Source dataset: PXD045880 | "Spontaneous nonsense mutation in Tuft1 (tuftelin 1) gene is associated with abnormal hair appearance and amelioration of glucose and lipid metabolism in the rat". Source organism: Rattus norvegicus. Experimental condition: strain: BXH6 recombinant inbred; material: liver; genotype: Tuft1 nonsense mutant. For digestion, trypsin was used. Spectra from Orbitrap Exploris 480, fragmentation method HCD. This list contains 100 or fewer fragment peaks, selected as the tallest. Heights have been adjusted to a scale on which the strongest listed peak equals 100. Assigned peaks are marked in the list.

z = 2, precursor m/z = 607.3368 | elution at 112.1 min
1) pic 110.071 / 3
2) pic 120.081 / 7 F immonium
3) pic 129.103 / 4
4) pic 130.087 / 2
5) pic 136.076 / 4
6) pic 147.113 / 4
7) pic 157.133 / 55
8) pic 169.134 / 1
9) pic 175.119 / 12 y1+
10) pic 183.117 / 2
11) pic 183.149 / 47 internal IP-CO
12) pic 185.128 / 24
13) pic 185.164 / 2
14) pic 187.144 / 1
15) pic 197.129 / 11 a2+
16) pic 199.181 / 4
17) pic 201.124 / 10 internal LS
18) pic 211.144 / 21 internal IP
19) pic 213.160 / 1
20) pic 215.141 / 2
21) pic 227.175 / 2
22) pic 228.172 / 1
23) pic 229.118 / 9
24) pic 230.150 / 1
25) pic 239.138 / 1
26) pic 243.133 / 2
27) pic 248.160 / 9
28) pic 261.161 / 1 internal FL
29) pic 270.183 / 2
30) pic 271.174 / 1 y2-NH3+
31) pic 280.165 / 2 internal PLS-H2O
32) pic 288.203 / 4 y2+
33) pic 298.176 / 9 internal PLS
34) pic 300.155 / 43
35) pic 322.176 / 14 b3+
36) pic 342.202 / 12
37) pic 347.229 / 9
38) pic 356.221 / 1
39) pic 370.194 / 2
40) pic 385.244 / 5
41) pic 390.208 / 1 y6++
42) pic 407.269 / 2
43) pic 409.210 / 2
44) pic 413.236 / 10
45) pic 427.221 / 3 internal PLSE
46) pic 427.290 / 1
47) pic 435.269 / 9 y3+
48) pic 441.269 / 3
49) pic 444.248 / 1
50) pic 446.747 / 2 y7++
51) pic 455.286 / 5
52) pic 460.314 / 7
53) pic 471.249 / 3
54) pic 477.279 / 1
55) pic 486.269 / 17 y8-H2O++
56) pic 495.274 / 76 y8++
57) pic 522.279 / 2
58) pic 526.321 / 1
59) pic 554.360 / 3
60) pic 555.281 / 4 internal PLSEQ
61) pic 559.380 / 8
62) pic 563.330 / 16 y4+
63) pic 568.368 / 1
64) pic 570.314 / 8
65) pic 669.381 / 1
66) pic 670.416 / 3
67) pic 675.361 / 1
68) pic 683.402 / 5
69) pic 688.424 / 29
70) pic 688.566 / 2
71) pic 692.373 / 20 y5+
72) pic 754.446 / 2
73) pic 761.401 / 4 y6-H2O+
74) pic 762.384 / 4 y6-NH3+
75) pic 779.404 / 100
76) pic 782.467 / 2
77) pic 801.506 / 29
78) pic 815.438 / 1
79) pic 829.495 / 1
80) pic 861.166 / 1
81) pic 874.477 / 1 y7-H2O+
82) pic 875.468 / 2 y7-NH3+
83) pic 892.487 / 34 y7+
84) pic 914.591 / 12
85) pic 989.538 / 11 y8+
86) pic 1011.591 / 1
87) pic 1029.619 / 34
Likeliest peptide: (-17.03)-QIPLSEQFLR, 99%
Modifications: cyclisation to pyroglutamate on the N-terminus | Chemical formula: C56H88N14O16 | Precursor error: +7.2 ppm | Explained intensity: 41% | Source protein: Aldehyde oxidase 1 (Aox1, Q9Z0U5) | Residues: 388-397 | Protein's organism: Rattus norvegicus
Probable second peptide in the scan: ALDLIEVLVTK (2+), giving 147.11 [y1+] | 185.13 [b2+] | 248.16 [y2+] | 300.16 [b3+] | 347.23 [y3+] | 413.24 [b4+] | 460.31 [y4+] | 526.32 [b5+] | 559.38 [y5+] | 688.42 [y6+] | 801.51 [y7+] | 914.59 [y8+] | 1029.62 [y9+]